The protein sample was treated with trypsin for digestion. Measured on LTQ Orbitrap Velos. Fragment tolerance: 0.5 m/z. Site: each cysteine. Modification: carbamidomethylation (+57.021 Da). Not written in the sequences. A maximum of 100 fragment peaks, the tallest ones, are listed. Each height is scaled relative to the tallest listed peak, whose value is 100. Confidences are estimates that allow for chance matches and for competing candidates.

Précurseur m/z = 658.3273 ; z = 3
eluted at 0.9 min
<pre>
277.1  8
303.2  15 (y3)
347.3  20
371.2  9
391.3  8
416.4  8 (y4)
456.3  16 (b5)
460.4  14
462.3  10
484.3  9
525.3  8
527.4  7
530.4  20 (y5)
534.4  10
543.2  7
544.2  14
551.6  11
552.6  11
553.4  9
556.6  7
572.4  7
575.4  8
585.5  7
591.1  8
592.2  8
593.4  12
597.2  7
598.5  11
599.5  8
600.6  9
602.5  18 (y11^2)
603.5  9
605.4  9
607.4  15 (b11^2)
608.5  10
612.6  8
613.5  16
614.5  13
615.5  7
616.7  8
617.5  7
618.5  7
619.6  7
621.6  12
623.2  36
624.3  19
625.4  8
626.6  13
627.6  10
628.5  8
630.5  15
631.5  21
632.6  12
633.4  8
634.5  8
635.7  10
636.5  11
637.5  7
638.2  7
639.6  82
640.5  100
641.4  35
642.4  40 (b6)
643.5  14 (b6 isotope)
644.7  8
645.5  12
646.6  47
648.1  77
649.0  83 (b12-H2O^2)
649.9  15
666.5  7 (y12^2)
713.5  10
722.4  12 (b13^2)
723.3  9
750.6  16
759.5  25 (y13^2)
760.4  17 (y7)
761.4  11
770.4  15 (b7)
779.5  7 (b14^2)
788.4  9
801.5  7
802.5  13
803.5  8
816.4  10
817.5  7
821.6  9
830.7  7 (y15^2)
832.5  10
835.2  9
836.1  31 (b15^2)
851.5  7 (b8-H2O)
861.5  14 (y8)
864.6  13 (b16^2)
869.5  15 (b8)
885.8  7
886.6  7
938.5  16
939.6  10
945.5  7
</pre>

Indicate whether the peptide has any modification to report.
Nope.

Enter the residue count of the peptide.
Residue count: 18.

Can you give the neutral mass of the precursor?
1971.960 Da, calculated as (m/z − 1.00728) × 3.

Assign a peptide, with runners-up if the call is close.
IAEAAWQVNETTENIGAR
Match probability: 0.99
Runners-up: none

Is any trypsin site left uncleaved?
None were missed.